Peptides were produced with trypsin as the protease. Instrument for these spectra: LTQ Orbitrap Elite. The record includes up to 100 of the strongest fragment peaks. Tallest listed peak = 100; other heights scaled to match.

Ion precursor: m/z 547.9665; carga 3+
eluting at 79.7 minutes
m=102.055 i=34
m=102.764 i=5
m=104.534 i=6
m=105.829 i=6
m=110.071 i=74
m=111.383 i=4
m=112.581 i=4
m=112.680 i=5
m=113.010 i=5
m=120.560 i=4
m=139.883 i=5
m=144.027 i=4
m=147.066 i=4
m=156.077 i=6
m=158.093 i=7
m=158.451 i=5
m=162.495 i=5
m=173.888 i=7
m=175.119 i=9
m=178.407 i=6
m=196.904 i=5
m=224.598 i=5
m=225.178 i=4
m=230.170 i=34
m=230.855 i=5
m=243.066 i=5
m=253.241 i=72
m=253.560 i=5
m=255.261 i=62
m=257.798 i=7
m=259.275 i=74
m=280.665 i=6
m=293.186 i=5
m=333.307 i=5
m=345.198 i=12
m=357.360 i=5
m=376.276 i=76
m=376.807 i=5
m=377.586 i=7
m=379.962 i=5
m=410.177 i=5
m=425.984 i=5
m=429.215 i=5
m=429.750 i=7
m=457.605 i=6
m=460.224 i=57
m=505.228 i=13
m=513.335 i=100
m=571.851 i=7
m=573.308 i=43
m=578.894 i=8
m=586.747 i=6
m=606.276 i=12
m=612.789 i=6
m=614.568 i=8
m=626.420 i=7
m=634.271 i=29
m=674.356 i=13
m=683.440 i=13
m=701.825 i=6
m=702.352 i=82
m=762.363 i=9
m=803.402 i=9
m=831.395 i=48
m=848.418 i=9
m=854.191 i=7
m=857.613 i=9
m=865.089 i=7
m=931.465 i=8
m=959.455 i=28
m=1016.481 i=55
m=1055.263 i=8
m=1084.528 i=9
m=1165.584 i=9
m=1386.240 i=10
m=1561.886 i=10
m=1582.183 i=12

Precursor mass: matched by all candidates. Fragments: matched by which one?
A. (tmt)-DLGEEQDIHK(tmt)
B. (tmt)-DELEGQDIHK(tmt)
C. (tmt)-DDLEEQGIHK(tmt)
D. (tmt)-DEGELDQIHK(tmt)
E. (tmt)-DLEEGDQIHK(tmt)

Candidate C. Series b and y, matched ions: 5 for A, 5 for B, 11 for C, 5 for D and 5 for E.

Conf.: very strong, 99%
Annotation:
mz,ion
102.055,imm(E)
110.071,imm(H)
230.170,tag ion
345.198,b1
376.276,y1
460.224,b2
513.335,y2
573.308,b3
626.420,y3
674.356,a4
683.440,y4
702.352,b4
803.402,a5
831.395,b5
959.455,b6
1016.481,b7